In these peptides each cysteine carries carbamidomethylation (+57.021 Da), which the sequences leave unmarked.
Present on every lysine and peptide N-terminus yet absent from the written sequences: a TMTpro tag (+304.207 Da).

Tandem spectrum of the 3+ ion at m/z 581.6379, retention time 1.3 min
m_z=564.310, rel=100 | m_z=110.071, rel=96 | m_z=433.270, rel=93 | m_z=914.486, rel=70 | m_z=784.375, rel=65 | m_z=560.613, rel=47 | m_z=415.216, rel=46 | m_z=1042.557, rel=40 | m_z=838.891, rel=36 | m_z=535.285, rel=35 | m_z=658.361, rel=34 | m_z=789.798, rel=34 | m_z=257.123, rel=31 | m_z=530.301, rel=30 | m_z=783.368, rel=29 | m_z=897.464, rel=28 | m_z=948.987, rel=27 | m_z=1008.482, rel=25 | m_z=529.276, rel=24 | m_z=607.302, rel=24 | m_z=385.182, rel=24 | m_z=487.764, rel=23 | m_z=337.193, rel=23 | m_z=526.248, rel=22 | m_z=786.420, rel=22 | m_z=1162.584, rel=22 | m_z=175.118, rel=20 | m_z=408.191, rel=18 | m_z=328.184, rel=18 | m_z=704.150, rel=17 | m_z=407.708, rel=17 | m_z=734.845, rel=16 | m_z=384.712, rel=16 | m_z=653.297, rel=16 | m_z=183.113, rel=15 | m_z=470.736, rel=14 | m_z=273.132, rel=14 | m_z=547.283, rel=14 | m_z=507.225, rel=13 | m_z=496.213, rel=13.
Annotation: {"b2": 564.310, "Imm-H": 110.071, "b1": 433.270, "y7": 914.486, "b4++": 415.216, "y5": 658.361, "QQ internal": 257.123, "y4": 530.301, "b7++": 607.302, "QQQ internal": 385.182, "y6": 786.420, "y1": 175.118, "b5-NH3++": 470.736, "b2-NH3": 547.283}
Sequences that fit:
* QMHQQQQVQQR	firm, 99%
PTMs: only the fixed ones
Formula: C65[13C]7H120N24[15N]2O22S
Theoretical neutral mass: 1741.8967 Da
Precursor error: -2.8 ppm
Explained intensity: 49%
Bonds covered: 7 of 10
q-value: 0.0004
Protein: Nuclear receptor coactivator 2 (NCOA2, Q15596)
Protein positions: 1251-1261
Organism: Homo sapiens
Order taken from the database: H3-Q4, V8-Q10

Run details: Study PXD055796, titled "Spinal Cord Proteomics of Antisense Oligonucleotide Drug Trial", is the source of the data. The sample derives from Homo sapiens. The sample: run type: fraction series; material: spinal cord tissue; extract: high-pH reversed-phase peptide fraction; fraction: 58. The proteins had been digested by trypsin. Fragment spectra were generated by HCD and measured on Orbitrap Astral.